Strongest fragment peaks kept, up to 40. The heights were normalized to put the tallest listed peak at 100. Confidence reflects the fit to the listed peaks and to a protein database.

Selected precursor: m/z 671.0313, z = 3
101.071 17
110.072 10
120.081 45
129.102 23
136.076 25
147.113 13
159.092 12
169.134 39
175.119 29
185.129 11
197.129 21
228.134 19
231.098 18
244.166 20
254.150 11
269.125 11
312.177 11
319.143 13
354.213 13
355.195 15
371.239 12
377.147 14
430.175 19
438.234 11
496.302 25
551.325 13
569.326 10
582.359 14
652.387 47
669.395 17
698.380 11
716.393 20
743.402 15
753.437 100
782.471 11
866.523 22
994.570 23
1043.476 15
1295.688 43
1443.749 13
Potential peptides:
1. PVGTTIFPGM[Oxidation]QLTGVAIHR	leaning
2. PVGTTIFP[Oxidation]GMQLTGVAIHR	doubtful
These differ only in where the modification sits.
Explained peaks under the best match: 175.119 is y1, 312.177 is y2, 496.302 is y4, 652.387 is y6, 753.437 is y7, 866.523 is y8, 994.570 is y9, 1295.688 is y12, 197.129 is b2, 254.150 is b3, 355.195 is b4, 569.326 is b6, 716.393 is b7, 438.234 is b5-H2O, 551.325 is b6-H2O, 698.380 is b7-H2O, 169.134 is a2, 185.129 is int(AI), 228.134 is int(GVA), 430.175 is int(PGM[Oxidation]Q), 101.071 is Imm-Q, 110.072 is Imm-H, 120.081 is Imm-F

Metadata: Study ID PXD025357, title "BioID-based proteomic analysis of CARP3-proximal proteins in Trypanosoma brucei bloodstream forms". Sample: Trypanosoma brucei. Sample details: material: cells; time: bloodstream form. The proteins were cleaved with trypsin. Spectrometer: Q Exactive. Peaks come from MaxQuant's processed lists, in which most multiply charged fragments are given as 1+.